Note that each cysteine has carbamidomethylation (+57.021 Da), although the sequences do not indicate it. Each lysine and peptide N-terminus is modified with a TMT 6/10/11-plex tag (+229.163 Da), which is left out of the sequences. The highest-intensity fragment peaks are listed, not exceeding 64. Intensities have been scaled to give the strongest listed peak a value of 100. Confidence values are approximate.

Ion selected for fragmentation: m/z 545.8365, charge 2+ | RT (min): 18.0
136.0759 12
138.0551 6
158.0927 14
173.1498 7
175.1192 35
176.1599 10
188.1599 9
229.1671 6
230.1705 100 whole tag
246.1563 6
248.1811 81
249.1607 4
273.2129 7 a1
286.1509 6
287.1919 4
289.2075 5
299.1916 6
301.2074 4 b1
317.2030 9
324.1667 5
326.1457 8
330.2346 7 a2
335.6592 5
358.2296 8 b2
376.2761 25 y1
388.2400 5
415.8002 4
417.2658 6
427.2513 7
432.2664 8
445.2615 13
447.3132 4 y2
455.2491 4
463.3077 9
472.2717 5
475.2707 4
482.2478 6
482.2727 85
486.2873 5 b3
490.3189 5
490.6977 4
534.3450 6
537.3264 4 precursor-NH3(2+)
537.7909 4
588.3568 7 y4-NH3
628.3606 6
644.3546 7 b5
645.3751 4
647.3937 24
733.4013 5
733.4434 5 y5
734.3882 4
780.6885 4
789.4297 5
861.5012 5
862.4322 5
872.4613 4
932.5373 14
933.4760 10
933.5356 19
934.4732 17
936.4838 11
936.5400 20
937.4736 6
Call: AGQSAAK, 90%
Modifications: only the fixed ones; Theoretical neutral mass: 1089.6548 Da; Precursor error: +3.3 ppm; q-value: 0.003; Protein's organism: Mus musculus; Measured neutral mass: 1089.658 Da

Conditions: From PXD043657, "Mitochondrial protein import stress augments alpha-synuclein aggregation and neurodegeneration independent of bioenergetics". Sample origin: Mus musculus. Conditions of this sample: material: spinal cord, Triton X-100 insoluble fraction; extract: 0.5% Triton X-100 insoluble fraction. Proteolysis: trypsin. Mass spectrometer used: Orbitrap Fusion Lumos.